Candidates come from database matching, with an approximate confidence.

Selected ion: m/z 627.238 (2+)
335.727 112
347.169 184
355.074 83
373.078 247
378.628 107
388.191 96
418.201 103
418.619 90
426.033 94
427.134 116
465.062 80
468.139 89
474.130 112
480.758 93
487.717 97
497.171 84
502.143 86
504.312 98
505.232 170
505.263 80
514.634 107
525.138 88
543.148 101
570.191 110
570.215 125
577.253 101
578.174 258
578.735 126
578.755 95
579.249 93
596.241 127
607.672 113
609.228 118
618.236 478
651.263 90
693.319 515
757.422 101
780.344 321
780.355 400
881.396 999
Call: Y(+79.97)ETSSTSAGDR (0.99)
PTMs: phosphorylation on Y1; Bonds covered: 6 of 10; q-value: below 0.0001; Source protein: Protein phosphatase 1 regulatory subunit 12A (PPP1R12A, O14974); Position in protein: 890-900; Taxon: Homo sapiens; Neutral mass: 1252.461 Da; Residues the ladder does not order: Y1-E2, S5-T6, G9-R11
Assigned peaks:
347.169: y3
355.074: b2-H2O
373.078: b2
418.201: y4
474.130: b3
505.232: y5
543.148: b4-H2O
618.236: parent-H2O(2+)
693.319: y7
780.344: y8
881.396: y9

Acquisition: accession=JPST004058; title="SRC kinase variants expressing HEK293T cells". Organism(s): Homo sapiens. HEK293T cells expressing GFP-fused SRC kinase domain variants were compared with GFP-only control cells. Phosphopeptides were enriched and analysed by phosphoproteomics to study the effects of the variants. Sample conditions: strain: HEK293T; material: cell lysate; extract: TiO2 phosphopeptide enrichment. Digest: trypsin.